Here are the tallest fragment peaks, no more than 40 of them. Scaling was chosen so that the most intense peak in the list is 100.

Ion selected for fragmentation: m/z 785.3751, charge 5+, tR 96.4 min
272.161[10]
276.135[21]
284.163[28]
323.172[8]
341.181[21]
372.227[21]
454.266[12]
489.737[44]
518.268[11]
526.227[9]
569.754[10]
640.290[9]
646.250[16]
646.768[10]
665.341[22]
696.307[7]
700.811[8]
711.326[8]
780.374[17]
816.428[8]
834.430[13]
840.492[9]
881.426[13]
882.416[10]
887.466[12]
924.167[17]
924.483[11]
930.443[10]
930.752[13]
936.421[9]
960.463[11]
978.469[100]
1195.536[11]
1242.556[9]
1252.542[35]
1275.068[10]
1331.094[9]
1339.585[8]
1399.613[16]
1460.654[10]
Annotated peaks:
mz,ion
272.16,b3
276.14,internal FQ
341.18,b4-H2O
454.27,b5-H2O
489.74,y8++
518.27,y4
569.75,y9++
665.34,y5
780.37,y6
816.43,b8-H2O
834.43,b8
881.43,y7
887.47,b9-H2O
960.46,y8-H2O
978.47,y8
1195.54,y10
1252.54,y11
1275.07,y23++
1339.59,y24++
1399.61,y12
Interpretation: AVTSLFQSAVIQESGSTTHHEVDVFGGC[+57.0215]PTDFSFHK
Assignment confidence: good
Other possibilities: none
Mods: carbamidomethylation on C28
Calculated monoisotopic mass: 3921.8268 Da
Mass error: +3.1 ppm
Measured neutral mass: 3921.839 Da

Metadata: Derived from Temnothorax nylanderi. The study asks how the cestode Anomotaenia brevis changes its ant intermediate host Temnothorax nylanderi, which lives longer and changes behaviour and colour when infected. Haemolymph proteomes of infected ants and uninfected ants were compared to find parasite-secreted proteins and shifts in host proteins. Proteolytic enzyme: trypsin. Setup: Q Exactive HF, HCD.